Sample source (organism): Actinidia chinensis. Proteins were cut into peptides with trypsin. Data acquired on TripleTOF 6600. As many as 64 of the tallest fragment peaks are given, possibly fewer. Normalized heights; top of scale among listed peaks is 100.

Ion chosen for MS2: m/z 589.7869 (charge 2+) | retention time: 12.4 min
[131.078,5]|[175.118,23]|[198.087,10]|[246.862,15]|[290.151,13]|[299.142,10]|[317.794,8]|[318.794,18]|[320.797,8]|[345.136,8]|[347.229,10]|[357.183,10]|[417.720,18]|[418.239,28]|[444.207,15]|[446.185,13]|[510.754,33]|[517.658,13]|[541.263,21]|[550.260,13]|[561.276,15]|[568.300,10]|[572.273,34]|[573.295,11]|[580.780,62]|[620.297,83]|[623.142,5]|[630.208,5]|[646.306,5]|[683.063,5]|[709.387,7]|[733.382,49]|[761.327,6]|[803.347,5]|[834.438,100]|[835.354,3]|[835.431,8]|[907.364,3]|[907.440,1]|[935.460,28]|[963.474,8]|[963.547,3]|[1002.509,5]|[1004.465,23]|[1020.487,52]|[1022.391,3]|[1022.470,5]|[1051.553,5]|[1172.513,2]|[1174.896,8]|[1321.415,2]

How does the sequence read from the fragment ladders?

Given a precursor m/z of 589.7869 and a charge of 2+, the neutral mass equals 1177.559 Da.

y ladder, read from the C-terminal end, beginning with water plus a proton (19.018):
y1 175.118: +156.100 = R
y2 290.151: +115.033 = D
y3 418.239: +128.088 = K
y5 620.297: +202.058 = a gap that may be A + M, or D + S (this step gives no order)
y6 733.382: +113.085 = L/I
y7 834.438: +101.056 = T
y8 963.474: +129.036 = E
y9 1020.487: +57.013 = G
End of the y ladder to MH+: 158.08 = a gap that may be A + S, or G + T (this step gives no order)

The b ions, taken from the N-terminus, build up from a proton (1.007):
b? 345.136: +344.129 = a gap, not read here
b? 446.185: +101.049 = T
b? 646.306: +200.121 = a gap that may be L/I + S, or T + V (this step gives no order)
b? 761.327: +115.021 = D
b? 1004.465: +243.138 = a gap that may be D + K, or R + S (this step gives no order)
From the last b ion to the whole peptide (MH+, less water): 156.09 = R

b 646.306 plus y 620.297 differs from the neutral mass plus two protons by 87.03 = S

Putting the steps together: [158.08]GETLSDKDR. This is not a full sequence. L is written for L/I.

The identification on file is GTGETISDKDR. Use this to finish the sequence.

GT accounts for the 158.08 gap (calc. 158.069).
Its calculated mass is 1177.557 Da, and the precursor gives 1177.559.

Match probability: 99%
Fragment ions: y1+ 175.118 | b3-H2O+ 198.087 | y2+ 290.151 | b4+ 345.136 | y7++ 417.720 | y3+ 418.239 | b5+ 446.185 | y9++ 510.754 | b6-H2O+ 541.263 | y10++ 561.276 | prec-H2O++ 580.780 | y5+ 620.297 | b7+ 646.306 | y6+ 733.382 | b8+ 761.327 | y7+ 834.438 | y8+ 963.474 | b10+ 1004.465 | y9+ 1020.487